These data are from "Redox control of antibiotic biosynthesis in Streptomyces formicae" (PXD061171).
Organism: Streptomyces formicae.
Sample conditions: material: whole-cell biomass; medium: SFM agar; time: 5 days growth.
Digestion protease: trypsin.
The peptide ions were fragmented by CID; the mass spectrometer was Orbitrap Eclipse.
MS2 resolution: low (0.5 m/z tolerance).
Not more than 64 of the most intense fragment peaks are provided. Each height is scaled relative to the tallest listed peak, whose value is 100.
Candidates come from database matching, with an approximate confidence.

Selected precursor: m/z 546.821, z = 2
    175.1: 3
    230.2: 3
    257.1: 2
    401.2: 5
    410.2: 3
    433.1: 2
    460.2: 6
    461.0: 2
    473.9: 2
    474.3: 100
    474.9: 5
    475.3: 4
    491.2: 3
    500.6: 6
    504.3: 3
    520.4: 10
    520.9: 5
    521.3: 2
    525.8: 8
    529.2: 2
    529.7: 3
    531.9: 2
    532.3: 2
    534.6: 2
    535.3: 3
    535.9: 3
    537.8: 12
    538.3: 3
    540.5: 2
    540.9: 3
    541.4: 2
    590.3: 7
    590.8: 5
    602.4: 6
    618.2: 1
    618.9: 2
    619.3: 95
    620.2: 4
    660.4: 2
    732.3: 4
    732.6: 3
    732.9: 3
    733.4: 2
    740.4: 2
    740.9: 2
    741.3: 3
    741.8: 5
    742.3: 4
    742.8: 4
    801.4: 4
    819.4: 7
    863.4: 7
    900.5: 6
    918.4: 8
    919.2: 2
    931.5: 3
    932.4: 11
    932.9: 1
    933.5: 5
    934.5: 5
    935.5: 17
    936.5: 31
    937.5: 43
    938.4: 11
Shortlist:
1) (tmtpro)-GAADLSVR - 0.99
Formula: C40[13C]7H82N12[15N]2O15
Calculated mass: 1091.6260 Da
Intensity explained: 47%
Bonds covered: 5 of 7
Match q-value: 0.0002
Observed mass: 1091.627 Da
Peak assignments:
    175.1: 3 "y1"
    230.2: 3 "n/a"
    257.1: 2 "n/a"
    401.2: 5 "n/a"
    410.2: 3 "n/a"
    433.1: 2 "n/a"
    460.2: 6 "n/a"
    461.0: 2 "n/a"
    473.9: 2 "n/a"
    474.3: 100 "y4"
    474.9: 5 "n/a"
    475.3: 4 "n/a"
    491.2: 3 "n/a"
    500.6: 6 "n/a"
    504.3: 3 "b3"
    520.4: 10 "n/a"
    520.9: 5 "n/a"
    521.3: 2 "n/a"
    525.8: 8 "n/a"
    529.2: 2 "n/a"
    529.7: 3 "n/a"
    531.9: 2 "n/a"
    532.3: 2 "n/a"
    534.6: 2 "n/a"
    535.3: 3 "n/a"
    535.9: 3 "n/a"
    537.8: 12 "precursor-H2O++"
    538.3: 3 "n/a"
    540.5: 2 "n/a"
    540.9: 3 "n/a"
    541.4: 2 "n/a"
    590.3: 7 "n/a"
    590.8: 5 "n/a"
    602.4: 6 "n/a"
    618.2: 1 "n/a"
    618.9: 2 "n/a"
    619.3: 95 "b4"
    620.2: 4 "b4 M+1"
    660.4: 2 "n/a"
    732.3: 4 "b5"
    732.6: 3 "n/a"
    732.9: 3 "n/a"
    733.4: 2 "n/a"
    740.4: 2 "n/a"
    740.9: 2 "n/a"
    741.3: 3 "n/a"
    741.8: 5 "n/a"
    742.3: 4 "n/a"
    742.8: 4 "n/a"
    801.4: 4 "b6-H2O"
    819.4: 7 "b6"
    863.4: 7 "n/a"
    900.5: 6 "b7-H2O"
    918.4: 8 "b7"
    919.2: 2 "n/a"
    931.5: 3 "n/a"
    932.4: 11 "n/a"
    932.9: 1 "n/a"
    933.5: 5 "n/a"
    934.5: 5 "n/a"
    935.5: 17 "n/a"
    936.5: 31 "n/a"
    937.5: 43 "n/a"
    938.4: 11 "n/a"